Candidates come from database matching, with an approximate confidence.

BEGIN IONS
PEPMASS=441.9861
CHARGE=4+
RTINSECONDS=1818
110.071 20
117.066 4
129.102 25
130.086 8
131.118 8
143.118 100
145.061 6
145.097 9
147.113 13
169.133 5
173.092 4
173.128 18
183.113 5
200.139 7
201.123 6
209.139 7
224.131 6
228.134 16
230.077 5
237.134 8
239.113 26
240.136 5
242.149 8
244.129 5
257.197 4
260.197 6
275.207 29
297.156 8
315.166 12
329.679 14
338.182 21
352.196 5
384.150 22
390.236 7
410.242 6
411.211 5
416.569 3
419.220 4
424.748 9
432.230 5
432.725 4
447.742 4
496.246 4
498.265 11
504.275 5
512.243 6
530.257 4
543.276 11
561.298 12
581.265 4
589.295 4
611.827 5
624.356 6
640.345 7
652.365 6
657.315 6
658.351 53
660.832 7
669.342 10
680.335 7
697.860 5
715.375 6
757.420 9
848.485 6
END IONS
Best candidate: IGSLDNITHVPGGGNK[Carboxymethyl]K
Confidence: very weak
Other possibilities: IGSLDNITHVGPGGNK[Carboxymethyl]K - very weak
The order of two neighbouring residues is in doubt.
Annotation under the best match:
immonium H 110.071
y1-18 129.102
y1-17 130.086
a2 143.118
y1 147.113
y3(2+) 224.131
b3-18 240.136
y4-17(2+) 244.129
int(THV) 338.182
int(ITH) 352.196
y4 504.275
y5 561.298
y12(2+) 640.345
y13(2+) 697.860
y7 715.375

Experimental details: Sample species: Homo sapiens. Conditions of this sample: material: recombinant tau 0N4R protein; genotype: wild type tau; treatment: PKA then SAPK4 phosphorylation. Proteins were cut into peptides with trypsin. Measurements were performed with Q Exactive as the instrument.